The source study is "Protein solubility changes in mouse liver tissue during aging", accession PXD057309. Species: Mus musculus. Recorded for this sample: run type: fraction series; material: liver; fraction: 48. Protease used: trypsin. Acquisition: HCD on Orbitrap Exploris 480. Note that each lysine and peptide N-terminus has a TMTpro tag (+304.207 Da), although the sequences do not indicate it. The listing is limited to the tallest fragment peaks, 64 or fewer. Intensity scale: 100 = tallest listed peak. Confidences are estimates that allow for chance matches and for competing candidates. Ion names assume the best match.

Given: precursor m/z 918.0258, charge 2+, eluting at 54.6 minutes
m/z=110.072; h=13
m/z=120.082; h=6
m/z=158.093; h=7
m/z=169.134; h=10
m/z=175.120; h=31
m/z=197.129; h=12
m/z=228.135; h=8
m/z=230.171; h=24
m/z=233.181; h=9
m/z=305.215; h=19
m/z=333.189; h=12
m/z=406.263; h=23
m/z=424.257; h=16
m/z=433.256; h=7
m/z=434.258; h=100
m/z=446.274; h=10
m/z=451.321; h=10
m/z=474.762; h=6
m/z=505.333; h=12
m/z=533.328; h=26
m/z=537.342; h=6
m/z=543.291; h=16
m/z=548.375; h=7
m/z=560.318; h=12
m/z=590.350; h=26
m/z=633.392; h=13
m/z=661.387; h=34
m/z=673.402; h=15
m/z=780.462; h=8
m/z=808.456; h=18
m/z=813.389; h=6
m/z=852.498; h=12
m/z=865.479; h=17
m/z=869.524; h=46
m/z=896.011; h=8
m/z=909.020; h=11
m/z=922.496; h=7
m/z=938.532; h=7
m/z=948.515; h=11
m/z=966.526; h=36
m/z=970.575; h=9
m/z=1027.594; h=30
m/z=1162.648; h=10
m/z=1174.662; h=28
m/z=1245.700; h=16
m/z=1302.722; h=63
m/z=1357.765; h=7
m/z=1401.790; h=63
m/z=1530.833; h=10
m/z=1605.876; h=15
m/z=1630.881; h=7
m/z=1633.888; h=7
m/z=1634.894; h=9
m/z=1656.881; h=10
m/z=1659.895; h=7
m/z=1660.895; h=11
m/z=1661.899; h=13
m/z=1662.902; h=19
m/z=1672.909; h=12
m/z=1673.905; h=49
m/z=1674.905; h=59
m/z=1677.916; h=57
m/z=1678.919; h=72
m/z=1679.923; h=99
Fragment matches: 120.08 -> imm(F), 158.09 -> y1-NH3, 169.13 -> internal-PV-CO, 175.12 -> y1, 197.13 -> internal-PV, 228.14 -> internal-IN, 305.22 -> whole tag, 333.19 -> y3, 406.26 -> a1, 424.26 -> internal-PVIN, 434.26 -> b1, 446.27 -> y4, 505.33 -> a2, 533.33 -> b2, 537.34 -> internal-PVINL, 543.29 -> y5-NH3, 560.32 -> y5, 590.35 -> b3, 633.39 -> a4, 661.39 -> b4, 673.40 -> y6, 780.46 -> a5, 808.46 -> b5, 852.50 -> y8-NH3, 865.48 -> b6, 869.52 -> y8, 909.02 -> parent-H2O^2, 938.53 -> a7, 948.52 -> b7-H2O, 966.53 -> b7, 970.58 -> y9, 1027.59 -> y10, 1162.65 -> b9, 1174.66 -> y11, 1245.70 -> y12, 1302.72 -> y13, 1401.79 -> y14
Putative IDs:
  EVGAFGTPVINLGTR, very high, 99%
Error: +5.3 ppm; Explained intensity: 59%; From protein: Bifunctional UDP-N-acetylglucosamine 2-epimerase/N-acetylmannosamine kinase (Gne, Q91WG8); Observed mass: 1834.037 Da; Stretches of unproven order: P8-V9, G13-T14